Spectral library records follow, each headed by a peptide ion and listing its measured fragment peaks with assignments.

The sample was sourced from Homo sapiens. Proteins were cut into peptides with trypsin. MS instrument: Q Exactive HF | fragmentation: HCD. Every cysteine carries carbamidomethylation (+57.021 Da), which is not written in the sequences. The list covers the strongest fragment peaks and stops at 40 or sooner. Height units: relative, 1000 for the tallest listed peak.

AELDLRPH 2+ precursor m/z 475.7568
	(110.072, 519) <imm. H>
	(112.087, 83) <imm. R-NH3>
	(120.081, 408)
	(129.066, 145)
	(129.110, 697)
	(136.076, 243)
	(155.081, 304)
	(156.077, 182) <y1>
	(173.092, 925) <a2>
	(175.119, 413)
	(185.128, 82)
	(201.087, 784) <b2>
	(201.124, 83) <internal LD-CO>
	(215.139, 103)
	(223.155, 117)
	(223.911, 77)
	(229.118, 81) <internal LD>
	(235.120, 161) <y2-H2O>
	(240.098, 101)
	(253.130, 239) <y2>
	(253.165, 86)
	(261.661, 87) <y4^2+>
	(263.105, 113)
	(270.193, 92) <internal LR>
	(272.171, 207)
	(375.717, 82) <y6^2+>
	(385.263, 138)
	(409.231, 122) <y3>
	(431.250, 112)
	(432.263, 97)
	(498.302, 113) <internal LDLR>
	(500.282, 96)
	(522.314, 1000) <y4>
	(545.349, 85)
	(613.364, 105)
	(637.340, 680) <y5>
	(692.412, 114)
	(700.408, 102)
	(750.425, 581) <y6>
	(813.488, 93)
Confidence: high

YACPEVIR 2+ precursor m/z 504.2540
	(110.072, 107)
	(120.081, 138)
	(129.110, 1000)
	(133.043, 148) <imm. C(cam)>
	(136.076, 297) <imm. Y>
	(146.137, 75)
	(156.077, 150)
	(157.133, 90)
	(158.093, 80) <y1-NH3>
	(159.092, 50)
	(175.119, 398) <y1>
	(185.129, 52)
	(199.181, 221)
	(207.113, 112) <a2>
	(216.098, 97)
	(227.115, 90)
	(227.175, 60)
	(232.140, 63)
	(243.154, 104)
	(246.156, 123)
	(276.167, 240)
	(288.175, 67)
	(340.197, 56)
	(419.280, 173)
	(486.271, 62)
	(592.405, 117)
	(613.367, 246) <y5>
	(647.400, 82)
	(648.394, 113)
	(659.884, 87)
	(679.438, 333)
	(708.412, 85)
	(718.429, 143)
	(719.431, 219)
	(773.400, 99) <y6>
	(832.473, 65)
	(833.472, 168)
	(843.448, 53)
	(844.439, 199) <y7>
	(852.561, 122)
Confidence: high

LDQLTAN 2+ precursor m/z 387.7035
	(116.035, 42) <y1-NH3>
	(129.110, 62)
	(133.061, 1000) <y1>
	(145.097, 79) <internal TA-CO>
	(155.082, 27) <internal TA-H2O>
	(157.133, 33)
	(173.092, 96) <internal TA>
	(175.119, 34)
	(183.114, 38)
	(187.071, 162) <y2-NH3>
	(187.144, 28) <internal LT-CO>
	(197.129, 98) <internal LT-H2O>
	(201.123, 57) <a2>
	(204.098, 107) <y2>
	(214.155, 44) <internal QL-CO>
	(215.139, 47) <internal LT>
	(225.124, 33)
	(229.119, 98) <b2>
	(242.149, 43) <internal QL>
	(244.093, 195) <internal DQ>
	(246.146, 32)
	(268.166, 59)
	(287.216, 25)
	(288.120, 24) <y3-NH3>
	(308.159, 56)
	(312.155, 49)
	(325.188, 61)
	(326.170, 34)
	(339.167, 28) <b3-H2O>
	(357.177, 250) <b3>
	(375.237, 33)
	(383.193, 55)
	(423.189, 44)
	(425.242, 24)
	(440.213, 70)
	(470.262, 26) <b4>
	(488.320, 98)
	(511.251, 38)
	(553.298, 34) <b5-H2O>
	(661.439, 35)
Confidence: high